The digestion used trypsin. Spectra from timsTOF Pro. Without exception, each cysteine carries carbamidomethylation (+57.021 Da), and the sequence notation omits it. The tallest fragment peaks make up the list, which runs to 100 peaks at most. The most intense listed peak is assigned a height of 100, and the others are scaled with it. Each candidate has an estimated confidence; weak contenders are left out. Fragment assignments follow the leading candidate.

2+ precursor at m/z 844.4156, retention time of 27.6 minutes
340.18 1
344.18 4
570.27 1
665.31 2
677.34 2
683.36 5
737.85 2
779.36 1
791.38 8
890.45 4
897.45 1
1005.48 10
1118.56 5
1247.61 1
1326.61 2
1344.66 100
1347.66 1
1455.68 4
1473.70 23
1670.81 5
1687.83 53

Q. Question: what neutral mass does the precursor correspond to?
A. Computed: 1686.817 Da. Method: (m/z − 1.00728) × 2.

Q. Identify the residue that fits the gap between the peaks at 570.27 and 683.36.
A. The gap comes to 113.09. The residue that fits is leucine or isoleucine (L/I), residue mass 113.08.

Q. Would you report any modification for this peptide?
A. No.

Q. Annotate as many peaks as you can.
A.
* 677.34 = y6
* 791.38 = y7
* 890.45 = y8
* 1005.48 = y9
* 1118.56 = y10
* 1247.61 = y11
* 1344.66 = y12
* 1473.70 = y13
* 344.18 = b3
* 570.27 = b5
* 683.36 = b6
* 897.45 = b8
* 1455.68 = y13-H2O
* 1687.83 = precursor

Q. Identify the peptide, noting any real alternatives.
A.
  TLEPELDVNSQDSIK	99%

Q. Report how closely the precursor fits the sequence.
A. By calculation the m/z is 844.4229, which means an error of -8.6 ppm.